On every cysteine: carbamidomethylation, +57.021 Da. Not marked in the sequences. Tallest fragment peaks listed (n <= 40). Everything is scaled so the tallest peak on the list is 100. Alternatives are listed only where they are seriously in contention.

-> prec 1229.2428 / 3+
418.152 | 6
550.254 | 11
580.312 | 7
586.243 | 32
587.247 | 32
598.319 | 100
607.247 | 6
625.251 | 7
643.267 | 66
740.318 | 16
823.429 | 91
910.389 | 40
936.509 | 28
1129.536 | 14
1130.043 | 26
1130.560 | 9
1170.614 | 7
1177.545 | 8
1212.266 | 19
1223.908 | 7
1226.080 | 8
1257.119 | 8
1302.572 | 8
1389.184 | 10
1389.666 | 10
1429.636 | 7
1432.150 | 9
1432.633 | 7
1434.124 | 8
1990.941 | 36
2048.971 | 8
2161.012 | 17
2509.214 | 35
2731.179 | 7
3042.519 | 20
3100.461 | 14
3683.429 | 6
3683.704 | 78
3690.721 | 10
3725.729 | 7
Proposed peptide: TGDSGPAGPP[Oxidation]GPP[Oxidation]GPPGPP[Oxidation]GPPSGGYDFSFLPQPPQEK (prob. 25%); TGDSGPAGPP[Oxidation]GPPGPP[Oxidation]GPP[Oxidation]GPPSGGYDFSFLPQPPQEK (prob. 10%); another sequence or form (prob. 65%)
Peak assignments (top candidate):
b5	418.15
y5-H2O	580.31
b7	586.24
y5	598.32
b8-H2O	625.25
b8	643.27
b9	740.32
y7	823.43
b11	910.39
y8	936.51
y21^2	1129.54
y21^2 13C	1130.04
y10	1170.61
y18	1990.94
y20	2161.01
y24	2509.21
y31	3100.46

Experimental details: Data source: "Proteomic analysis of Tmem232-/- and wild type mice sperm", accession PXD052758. Organism: Mus musculus. Experimental condition: material: sperm from caudal epididymis; time: 8 weeks old; multiplexed genotypes: Tmem232 knockout and wild type. The sample was digested using trypsin. These spectra were measured on timsTOF Pro. Fragments with a clear isotope pattern were recalculated as singly charged ions.